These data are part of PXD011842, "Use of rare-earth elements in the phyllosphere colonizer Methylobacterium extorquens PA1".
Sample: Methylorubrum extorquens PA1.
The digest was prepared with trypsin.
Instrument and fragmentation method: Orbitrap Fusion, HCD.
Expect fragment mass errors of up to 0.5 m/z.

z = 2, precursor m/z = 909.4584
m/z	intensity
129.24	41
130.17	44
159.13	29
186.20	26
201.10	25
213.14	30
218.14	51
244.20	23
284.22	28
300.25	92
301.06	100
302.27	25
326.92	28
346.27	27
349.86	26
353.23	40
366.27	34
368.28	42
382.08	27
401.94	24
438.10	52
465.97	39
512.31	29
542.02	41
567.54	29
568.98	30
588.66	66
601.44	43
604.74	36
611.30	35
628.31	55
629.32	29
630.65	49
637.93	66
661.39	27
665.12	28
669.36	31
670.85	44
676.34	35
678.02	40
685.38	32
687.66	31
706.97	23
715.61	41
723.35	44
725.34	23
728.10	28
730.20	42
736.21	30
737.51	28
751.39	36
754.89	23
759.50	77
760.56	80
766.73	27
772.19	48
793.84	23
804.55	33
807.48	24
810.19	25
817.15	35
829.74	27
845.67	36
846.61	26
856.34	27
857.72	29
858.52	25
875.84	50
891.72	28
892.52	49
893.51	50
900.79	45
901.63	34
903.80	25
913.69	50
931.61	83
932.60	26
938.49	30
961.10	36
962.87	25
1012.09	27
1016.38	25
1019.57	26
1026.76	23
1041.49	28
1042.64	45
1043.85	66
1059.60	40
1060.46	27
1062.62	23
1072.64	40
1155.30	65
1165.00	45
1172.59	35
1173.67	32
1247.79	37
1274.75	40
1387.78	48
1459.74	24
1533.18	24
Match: ADLMNTIQEDVNKQAK
How sure: 99%
Next best: nothing close
Mods: none; Chemical formula: C75H128N22O28S; Calculated monoisotopic mass: 1816.8989 Da; Cleavages seen: 8 of 15; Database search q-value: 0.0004
Ions assigned: b3 300.25 | y8 931.61 | b7 759.50 | y2 218.14 | y12 1387.78 | precursor-H2O^2 900.79 | y1-H2O 129.24 | y9 1059.60 | y10 1172.59 | y10 M+1 1173.67 | y6 687.66 | a2 159.13 | y9 M+1 1060.46 | y3 346.27 | y8 M+1 932.60 | y14-H2O^2 807.48